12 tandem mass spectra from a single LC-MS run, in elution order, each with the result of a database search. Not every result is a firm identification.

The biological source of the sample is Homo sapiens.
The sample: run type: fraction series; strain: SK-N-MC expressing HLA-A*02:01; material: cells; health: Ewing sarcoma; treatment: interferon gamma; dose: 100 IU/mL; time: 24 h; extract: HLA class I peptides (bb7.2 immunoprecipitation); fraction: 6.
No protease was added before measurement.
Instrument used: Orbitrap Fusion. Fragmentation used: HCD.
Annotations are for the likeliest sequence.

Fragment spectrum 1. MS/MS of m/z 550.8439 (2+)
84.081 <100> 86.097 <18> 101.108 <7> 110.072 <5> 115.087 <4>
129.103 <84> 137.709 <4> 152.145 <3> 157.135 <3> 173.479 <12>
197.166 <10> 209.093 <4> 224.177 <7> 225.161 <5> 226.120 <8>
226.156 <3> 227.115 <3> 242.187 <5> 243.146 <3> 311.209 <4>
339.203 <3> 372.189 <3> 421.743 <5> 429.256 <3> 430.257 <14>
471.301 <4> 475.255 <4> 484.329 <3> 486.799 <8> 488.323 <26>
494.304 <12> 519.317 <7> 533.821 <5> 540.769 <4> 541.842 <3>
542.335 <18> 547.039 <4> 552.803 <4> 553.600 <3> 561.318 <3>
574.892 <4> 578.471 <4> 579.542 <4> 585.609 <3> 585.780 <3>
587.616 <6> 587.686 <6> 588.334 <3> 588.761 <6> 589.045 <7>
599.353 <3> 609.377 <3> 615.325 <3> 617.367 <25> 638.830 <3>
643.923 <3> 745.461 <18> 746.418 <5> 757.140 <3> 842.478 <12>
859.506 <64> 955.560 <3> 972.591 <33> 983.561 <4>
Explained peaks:
488.32  y(4)
617.37  y(5)
745.46  y(6)
859.51  y(7)
430.26  y(7)(2+)
972.59  y(8)
486.80  y(8)(2+)
242.19  b(2)
484.33  b(4)
471.30  y(4)-NH3
599.35  y(5)-H2O
842.48  y(7)-NH3
421.74  y(7)-NH3(2+)
955.56  y(8)-NH3
224.18  b(2)-H2O
225.16  b(2)-NH3
339.20  b(3)-NH3
101.11  a(1)
541.84  p-H2O(2+)
542.34  p-NH3(2+)
243.15  internal NK
372.19  internal NKE
84.08  immonium K-NH3
86.10  immonium L/I
Call: KLNKESRLL
How sure: firm, 98%
Not ruled out: -

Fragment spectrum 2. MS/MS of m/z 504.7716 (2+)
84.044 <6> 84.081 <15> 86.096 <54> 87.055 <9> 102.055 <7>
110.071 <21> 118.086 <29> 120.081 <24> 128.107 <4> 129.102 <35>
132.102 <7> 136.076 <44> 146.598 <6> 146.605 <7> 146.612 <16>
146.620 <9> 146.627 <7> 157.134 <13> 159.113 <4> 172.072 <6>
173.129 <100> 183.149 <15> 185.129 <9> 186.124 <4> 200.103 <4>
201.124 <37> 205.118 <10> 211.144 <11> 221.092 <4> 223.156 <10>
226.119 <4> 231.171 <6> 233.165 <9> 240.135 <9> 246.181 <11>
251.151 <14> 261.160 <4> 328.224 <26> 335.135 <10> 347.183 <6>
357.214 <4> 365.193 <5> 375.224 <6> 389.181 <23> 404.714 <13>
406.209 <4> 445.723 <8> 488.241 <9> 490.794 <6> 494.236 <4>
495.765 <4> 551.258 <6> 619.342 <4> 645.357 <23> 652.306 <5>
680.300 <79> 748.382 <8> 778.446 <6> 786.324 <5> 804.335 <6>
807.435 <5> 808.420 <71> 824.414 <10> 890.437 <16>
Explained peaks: no assignments
Call: no reliable match

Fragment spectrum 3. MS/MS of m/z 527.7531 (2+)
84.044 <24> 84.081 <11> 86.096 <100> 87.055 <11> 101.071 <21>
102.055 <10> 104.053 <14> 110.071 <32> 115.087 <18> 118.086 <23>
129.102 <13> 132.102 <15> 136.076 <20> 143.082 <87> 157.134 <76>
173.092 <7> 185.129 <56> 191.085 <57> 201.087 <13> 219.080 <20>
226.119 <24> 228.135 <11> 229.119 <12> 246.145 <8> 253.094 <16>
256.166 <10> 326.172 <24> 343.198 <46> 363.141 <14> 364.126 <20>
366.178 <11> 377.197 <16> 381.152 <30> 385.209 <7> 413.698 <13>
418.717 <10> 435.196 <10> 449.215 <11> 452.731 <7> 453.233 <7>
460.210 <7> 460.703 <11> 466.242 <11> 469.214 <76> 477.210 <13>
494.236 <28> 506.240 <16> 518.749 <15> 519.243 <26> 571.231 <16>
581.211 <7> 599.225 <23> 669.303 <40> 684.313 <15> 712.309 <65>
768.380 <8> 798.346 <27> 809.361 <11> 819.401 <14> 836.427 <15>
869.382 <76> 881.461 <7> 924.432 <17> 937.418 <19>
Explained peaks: no assignments
Call: no confident match

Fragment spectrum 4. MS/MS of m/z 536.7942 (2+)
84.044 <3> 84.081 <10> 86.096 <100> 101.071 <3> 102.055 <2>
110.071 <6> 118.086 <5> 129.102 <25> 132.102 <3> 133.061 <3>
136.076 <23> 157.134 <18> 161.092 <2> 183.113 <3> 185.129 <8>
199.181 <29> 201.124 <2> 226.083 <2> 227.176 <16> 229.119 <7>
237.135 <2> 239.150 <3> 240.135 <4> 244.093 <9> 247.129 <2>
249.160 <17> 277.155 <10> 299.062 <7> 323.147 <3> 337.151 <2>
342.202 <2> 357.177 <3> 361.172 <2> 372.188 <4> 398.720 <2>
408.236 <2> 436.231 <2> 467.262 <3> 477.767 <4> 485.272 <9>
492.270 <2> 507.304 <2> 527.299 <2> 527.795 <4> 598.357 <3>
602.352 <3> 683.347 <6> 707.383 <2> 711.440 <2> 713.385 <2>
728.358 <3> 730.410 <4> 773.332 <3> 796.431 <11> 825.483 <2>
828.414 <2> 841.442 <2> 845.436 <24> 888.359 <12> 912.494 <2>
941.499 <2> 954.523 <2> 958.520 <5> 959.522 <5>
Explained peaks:
161.09  y(2)
683.35  y(7)
796.43  y(8)
398.72  y(8)(2+)
277.16  b(2)
912.49  b(8)
492.27  b(9)(2+)
249.16  a(2)
323.15  internal GQH
436.23  internal IGQH
84.04  immonium Q-NH3
86.10  immonium L/I
101.07  immonium Q
110.07  immonium H
136.08  immonium Y
Call: YLIGQHVTAA
How sure: tentative, 55%
Not ruled out: -
Another precursor seems to contribute: ILDQKINEV, 2+, precursor 536.31. Ions: y(1) 118.09, b(2) 227.18, y(2) 247.13, b(3) 342.20, y(3) 361.17, b(5) 598.36, y(5) 602.35, b(6) 711.44, y(6) 730.41, b(7) 825.48, y(7) 845.44, b(8) 954.52, y(8) 958.52

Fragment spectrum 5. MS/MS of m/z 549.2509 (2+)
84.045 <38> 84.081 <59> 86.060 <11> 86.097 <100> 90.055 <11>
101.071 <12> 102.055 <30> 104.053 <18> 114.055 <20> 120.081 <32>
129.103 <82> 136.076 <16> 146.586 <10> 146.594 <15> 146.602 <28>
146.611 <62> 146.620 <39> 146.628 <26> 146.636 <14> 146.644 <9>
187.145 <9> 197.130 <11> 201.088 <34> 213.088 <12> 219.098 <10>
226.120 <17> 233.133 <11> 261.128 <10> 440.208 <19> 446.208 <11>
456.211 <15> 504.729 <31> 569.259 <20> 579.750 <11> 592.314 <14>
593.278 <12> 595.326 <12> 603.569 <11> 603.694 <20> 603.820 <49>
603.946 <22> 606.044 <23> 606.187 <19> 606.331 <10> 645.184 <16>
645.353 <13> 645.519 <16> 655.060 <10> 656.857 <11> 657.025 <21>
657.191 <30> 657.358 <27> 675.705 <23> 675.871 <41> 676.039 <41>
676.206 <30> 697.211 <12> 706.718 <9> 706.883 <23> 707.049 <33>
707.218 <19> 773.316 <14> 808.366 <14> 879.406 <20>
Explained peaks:
90.06  y(1)
219.10  y(2)
261.13  b(2)
446.21  b(4)
593.28  b(5)
808.37  b(7)
879.41  b(8)
201.09  y(2)-H2O
197.13  b(2)-CH4SO
233.13  a(2)
84.05  immonium E-H2O
86.10  immonium L/I
101.07  immonium Q
102.06  immonium E
104.05  immonium M
120.08  immonium F
Call: M(+15.99)LGQFSQAEA
How sure: firm, 98%
Not ruled out: -

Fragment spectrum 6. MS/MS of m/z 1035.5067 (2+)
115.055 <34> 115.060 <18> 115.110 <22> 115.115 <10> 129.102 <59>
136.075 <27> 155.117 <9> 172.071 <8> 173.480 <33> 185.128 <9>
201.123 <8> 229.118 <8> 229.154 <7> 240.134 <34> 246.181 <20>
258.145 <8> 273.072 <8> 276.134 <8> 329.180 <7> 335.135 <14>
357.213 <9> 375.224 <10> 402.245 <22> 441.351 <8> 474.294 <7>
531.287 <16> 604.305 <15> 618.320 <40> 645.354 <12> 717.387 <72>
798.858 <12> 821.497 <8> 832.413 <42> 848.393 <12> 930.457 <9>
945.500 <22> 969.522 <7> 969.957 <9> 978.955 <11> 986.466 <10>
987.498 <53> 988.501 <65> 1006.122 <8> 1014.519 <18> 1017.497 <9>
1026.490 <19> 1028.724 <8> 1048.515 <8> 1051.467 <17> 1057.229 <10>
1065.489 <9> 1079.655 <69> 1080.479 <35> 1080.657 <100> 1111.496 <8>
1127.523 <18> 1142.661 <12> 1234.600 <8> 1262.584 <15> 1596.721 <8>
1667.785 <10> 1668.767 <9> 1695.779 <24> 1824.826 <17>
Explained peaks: no assignments
Call: not identified

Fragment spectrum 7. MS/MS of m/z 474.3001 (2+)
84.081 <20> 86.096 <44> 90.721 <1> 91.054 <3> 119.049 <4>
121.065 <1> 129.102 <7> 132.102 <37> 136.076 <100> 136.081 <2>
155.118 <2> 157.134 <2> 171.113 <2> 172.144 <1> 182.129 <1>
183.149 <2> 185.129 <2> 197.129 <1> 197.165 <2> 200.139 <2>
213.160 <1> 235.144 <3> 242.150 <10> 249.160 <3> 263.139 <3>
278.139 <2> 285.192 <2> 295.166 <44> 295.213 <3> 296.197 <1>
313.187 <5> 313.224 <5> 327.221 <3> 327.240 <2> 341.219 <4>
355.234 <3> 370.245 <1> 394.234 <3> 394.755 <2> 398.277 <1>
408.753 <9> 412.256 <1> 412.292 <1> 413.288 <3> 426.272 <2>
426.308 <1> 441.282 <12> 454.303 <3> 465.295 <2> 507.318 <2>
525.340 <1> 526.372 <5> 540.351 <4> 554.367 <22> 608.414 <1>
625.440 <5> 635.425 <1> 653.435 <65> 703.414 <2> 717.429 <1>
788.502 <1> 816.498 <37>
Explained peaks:
132.10  y(1)
295.17  y(2)
394.23  y(3)
507.32  y(4)
200.14  b(2)
313.22  b(3)
370.25  b(4)
441.28  b(5)
554.37  b(6)
653.44  b(7)
327.22  b(7)(2+)
816.50  b(8)
408.75  b(8)(2+)
182.13  b(2)-H2O
295.21  b(3)-H2O
296.20  b(3)-NH3
635.43  b(7)-H2O
172.14  a(2)
413.29  a(5)
526.37  a(6)
625.44  a(7)
788.50  a(8)
465.30  p-H2O(2+)
157.13  internal AL-CO
171.11  internal LG
185.13  internal AL
213.16  internal IV
235.14  internal VY-CO
242.15  internal ALG
263.14  internal VY
313.19  internal ALGA
341.22  internal GAIV
355.23  internal LGAI
84.08  immonium K-NH3
86.10  immonium L/I
136.08  immonium Y
Call: KALGAIVYI
How sure: firm, 98%
Not ruled out: -

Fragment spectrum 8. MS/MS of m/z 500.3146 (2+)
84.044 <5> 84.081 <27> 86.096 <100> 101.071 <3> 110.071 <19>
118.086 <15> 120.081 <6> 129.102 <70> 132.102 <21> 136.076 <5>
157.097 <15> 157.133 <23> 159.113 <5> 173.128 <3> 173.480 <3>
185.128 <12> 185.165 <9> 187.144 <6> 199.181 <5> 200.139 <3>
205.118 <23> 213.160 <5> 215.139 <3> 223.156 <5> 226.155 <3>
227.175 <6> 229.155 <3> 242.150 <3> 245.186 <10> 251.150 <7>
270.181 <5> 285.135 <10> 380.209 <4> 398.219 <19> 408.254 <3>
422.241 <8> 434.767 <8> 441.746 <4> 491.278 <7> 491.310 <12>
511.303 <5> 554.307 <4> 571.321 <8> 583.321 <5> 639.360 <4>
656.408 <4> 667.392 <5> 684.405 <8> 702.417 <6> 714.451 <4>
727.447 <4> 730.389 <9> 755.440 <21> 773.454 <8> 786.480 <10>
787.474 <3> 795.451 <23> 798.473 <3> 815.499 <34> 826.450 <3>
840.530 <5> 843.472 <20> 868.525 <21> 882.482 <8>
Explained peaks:
132.10  y(1)
245.19  y(2)
714.45  y(6)
815.50  y(7)
408.25  y(7)(2+)
185.13  b(2)
571.32  b(5)
684.41  b(6)
755.44  b(7)
868.53  b(8)
434.77  b(8)(2+)
227.18  y(2)-H2O
798.47  y(7)-NH3
157.13  a(2)
656.41  a(6)
727.45  a(7)
840.53  a(8)
491.31  p-H2O(2+)
84.04  immonium E-H2O
86.10  immonium L/I
Call: ALTRELAII
How sure: fair, 80%
Not ruled out: ALTERLALI [speculative, 10%]
The fragments do not clearly separate these candidates.
Another precursor seems to contribute: GVLFHLQSV, 2+, precursor 500.29. Ions: y(1) 118.09, b(2) 157.10, y(2) 205.12, b(3) 270.18, b(5) 554.31, y(5) 583.32, b(6) 667.39, y(6) 730.39, b(7) 795.45, y(7) 843.47, b(8) 882.48

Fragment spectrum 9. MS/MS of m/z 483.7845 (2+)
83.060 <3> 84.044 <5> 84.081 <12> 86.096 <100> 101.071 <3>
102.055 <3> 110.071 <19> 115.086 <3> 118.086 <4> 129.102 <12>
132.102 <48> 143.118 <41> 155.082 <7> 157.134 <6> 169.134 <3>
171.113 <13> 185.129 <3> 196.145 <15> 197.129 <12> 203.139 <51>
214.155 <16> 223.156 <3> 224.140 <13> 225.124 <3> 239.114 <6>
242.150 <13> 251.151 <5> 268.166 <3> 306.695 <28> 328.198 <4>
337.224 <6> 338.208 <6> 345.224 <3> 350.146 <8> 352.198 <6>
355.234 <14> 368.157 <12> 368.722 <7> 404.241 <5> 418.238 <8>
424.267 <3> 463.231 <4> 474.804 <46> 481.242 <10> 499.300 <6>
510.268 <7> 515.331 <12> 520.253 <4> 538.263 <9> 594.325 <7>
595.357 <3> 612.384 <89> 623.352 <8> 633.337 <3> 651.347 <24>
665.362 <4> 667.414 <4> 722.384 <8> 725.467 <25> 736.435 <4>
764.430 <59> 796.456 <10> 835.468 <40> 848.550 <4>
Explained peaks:
132.10  y(1)
203.14  y(2)
667.41  y(6)
796.46  y(7)
171.11  b(2)
538.26  b(5)
651.35  b(6)
764.43  b(7)
835.47  b(8)
418.24  b(8)(2+)
185.13  y(2)-H2O
520.25  b(5)-H2O
633.34  b(6)-H2O
143.12  a(2)
510.27  a(5)
623.35  a(6)
736.44  a(7)
223.16  internal HL-CO
239.11  internal TH
251.15  internal HL
350.15  internal ETH-H2O
352.20  internal THL
368.16  internal ETH
481.24  internal LETH
84.04  immonium E-H2O
86.10  immonium L/I
102.06  immonium E
110.07  immonium H
Call: GLETHLIAL
How sure: good, 95%
Not ruled out: -

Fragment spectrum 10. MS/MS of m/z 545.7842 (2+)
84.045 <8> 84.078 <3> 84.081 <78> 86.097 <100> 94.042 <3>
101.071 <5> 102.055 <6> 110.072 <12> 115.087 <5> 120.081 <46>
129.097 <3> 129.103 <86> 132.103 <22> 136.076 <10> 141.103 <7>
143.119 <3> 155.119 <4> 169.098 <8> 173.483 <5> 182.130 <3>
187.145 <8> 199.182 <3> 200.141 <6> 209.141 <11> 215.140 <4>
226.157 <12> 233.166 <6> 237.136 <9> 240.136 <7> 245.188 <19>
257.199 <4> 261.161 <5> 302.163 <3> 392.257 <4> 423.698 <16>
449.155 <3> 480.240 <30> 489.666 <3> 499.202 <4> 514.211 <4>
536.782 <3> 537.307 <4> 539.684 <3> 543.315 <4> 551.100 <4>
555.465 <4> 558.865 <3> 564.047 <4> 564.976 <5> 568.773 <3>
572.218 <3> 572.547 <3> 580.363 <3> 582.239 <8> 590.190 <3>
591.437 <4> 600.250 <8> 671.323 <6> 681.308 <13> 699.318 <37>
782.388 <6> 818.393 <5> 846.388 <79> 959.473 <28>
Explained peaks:
132.10  y(1)
245.19  y(2)
392.26  y(3)
237.14  b(2)
499.20  b(4)
600.25  b(5)
699.32  b(6)
846.39  b(7)
423.70  b(7)(2+)
959.47  b(8)
480.24  b(8)(2+)
582.24  b(5)-H2O
681.31  b(6)-H2O
782.39  b(7)-CH4SO
209.14  a(2)
671.32  a(6)
818.39  a(7)
536.78  p-H2O(2+)
233.17  internal FL-CO
261.16  internal FL
86.10  immonium L/I
110.07  immonium H
120.08  immonium F
Call: HVM(+15.99)DTVFLI
How sure: good, 95%
Not ruled out: -

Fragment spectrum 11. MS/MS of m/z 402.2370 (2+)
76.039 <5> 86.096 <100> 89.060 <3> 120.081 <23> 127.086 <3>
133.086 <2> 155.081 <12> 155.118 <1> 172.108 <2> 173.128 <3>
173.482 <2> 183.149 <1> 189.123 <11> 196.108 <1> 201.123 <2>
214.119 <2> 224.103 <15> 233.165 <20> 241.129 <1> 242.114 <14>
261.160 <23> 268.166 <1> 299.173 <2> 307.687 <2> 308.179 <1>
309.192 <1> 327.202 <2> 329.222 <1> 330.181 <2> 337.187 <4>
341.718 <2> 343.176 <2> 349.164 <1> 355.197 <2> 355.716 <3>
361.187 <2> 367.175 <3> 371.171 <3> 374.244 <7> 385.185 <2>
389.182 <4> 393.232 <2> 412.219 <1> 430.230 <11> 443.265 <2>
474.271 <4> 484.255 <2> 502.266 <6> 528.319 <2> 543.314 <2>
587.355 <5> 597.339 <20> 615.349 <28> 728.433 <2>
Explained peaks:
76.04  y(1)
189.12  y(2)
430.23  y(5)
543.31  y(6)
261.16  b(2)
374.24  b(3)
528.32  b(5)
615.35  b(6)
728.43  b(7)
412.22  y(5)-H2O
597.34  b(6)-H2O
233.17  a(2)
587.36  a(6)
393.23  p-H2O(2+)
127.09  internal PG-CO
155.08  internal PG
173.13  internal SL-CO
201.12  internal SL
224.10  internal PGS-H2O
242.11  internal PGS
268.17  internal LPG
355.20  internal LPGS
86.10  immonium L/I
120.08  immonium F
Call: FLLPGSLG
How sure: fair, 75%
Not ruled out: -

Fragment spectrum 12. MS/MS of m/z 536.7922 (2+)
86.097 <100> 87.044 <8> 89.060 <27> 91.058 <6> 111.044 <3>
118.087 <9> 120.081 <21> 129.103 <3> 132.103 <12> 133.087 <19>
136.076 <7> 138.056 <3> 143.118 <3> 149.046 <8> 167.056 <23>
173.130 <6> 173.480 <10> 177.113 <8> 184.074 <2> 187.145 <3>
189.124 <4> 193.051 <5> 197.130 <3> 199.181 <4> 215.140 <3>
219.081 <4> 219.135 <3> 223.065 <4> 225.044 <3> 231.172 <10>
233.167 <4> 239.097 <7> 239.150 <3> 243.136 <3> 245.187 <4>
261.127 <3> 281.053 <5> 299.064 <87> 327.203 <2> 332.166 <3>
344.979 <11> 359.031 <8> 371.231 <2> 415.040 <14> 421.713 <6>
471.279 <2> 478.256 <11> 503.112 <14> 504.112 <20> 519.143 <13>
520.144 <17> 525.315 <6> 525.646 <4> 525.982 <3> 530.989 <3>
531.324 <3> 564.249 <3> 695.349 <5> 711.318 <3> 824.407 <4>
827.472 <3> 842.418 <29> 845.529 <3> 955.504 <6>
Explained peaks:
118.09  y(1)
231.17  y(2)
219.08  b(2)
332.17  b(3)
695.35  b(6)
842.42  b(7)
955.50  b(8)
564.25  b(5)-H2O
824.41  b(7)-H2O
86.10  immonium L/I
120.08  immonium F
136.08  immonium Y
Call: AM(+15.99)LSYLFIV
How sure: good, 85%
Not ruled out: -